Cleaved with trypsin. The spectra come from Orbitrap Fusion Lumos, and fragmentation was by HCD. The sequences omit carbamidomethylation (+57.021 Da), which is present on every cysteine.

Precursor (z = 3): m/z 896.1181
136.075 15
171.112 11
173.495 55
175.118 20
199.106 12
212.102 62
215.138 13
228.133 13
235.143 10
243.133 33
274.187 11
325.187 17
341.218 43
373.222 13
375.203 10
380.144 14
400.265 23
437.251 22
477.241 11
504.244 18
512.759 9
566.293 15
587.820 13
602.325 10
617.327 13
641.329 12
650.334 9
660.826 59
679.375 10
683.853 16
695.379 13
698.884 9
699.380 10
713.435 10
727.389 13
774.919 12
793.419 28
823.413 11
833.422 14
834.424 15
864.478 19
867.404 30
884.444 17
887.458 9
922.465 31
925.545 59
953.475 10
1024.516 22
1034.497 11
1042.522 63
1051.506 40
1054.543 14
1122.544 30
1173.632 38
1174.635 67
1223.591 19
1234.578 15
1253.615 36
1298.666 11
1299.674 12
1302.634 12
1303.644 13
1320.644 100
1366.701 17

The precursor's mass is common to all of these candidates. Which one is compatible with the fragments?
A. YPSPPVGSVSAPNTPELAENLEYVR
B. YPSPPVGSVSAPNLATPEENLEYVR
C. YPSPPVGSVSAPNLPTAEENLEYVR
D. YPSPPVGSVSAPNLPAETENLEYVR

C, peptide YPSPPVGSVSAPNLPTAEENLEYVR. Matched ions (b and y): 11 for A, 15 for B, 17 for C and 15 for D.

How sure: 0.99
Fragment ions:
- immonium Y, 136.075
- internal-PT-28, 171.112
- y1, 175.118
- internal-PT, 199.106
- internal-PN, 212.102
- internal-NL, 228.133
- y2, 274.187
- internal-PNL, 325.187
- y3, 437.251
- y4, 566.293
- b6, 641.329
- y11(2+), 660.826
- y5, 679.375
- y6, 793.419
- b9, 884.444
- y7, 922.465
- b10-18, 953.475
- b11-18, 1024.516
- b11, 1042.522
- y8, 1051.506
- y9, 1122.544
- y10, 1223.591
- b13, 1253.615
- y11-18, 1302.634
- y11-18 13C, 1303.644
- y11, 1320.644
- b14, 1366.701
Apparently also in the isolation window: IEINFPAEYPFKPPK (2+), giving b2 243.133, y3 341.218, b5 617.327, y6 713.435, y10 1173.632